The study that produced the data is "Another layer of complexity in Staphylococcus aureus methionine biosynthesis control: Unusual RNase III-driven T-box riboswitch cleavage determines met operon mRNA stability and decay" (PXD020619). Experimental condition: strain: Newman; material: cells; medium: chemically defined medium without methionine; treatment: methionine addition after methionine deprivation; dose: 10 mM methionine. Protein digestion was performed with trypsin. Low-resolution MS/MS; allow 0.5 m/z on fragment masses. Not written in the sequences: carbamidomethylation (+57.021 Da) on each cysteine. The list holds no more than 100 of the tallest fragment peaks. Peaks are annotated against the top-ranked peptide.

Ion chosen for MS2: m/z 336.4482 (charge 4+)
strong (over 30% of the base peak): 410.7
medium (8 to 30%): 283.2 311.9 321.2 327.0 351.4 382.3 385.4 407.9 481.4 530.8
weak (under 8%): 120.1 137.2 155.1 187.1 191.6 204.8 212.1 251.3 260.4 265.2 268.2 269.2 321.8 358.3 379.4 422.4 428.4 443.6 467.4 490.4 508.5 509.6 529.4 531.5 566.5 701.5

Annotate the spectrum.
y2 +GK[+8.0142] 212.1
y3 +A 283.2
y4 +V 382.3
y5 +F 529.4
y6++ +I 321.8
y9++ +AEH 490.4
y11+++ +LH 410.7
b6 701.5
b6++ 351.4
b7++ +I 407.9
b9++ +FV 530.8
y1-H2O 137.2
b8++ or y9-H2O++ 481.4
immonium F 120.1

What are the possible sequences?
ILHAEHIFVAGK[+8.0142] (confidence 0.99)

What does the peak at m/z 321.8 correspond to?
m/z 321.8 = y6++; the last 6 residues (IFVAGK), charge 2+.

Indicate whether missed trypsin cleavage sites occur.
No.

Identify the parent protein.
Uncharacterized protein (NWMN_0534, A0A0H3KB62), residues 33 to 44.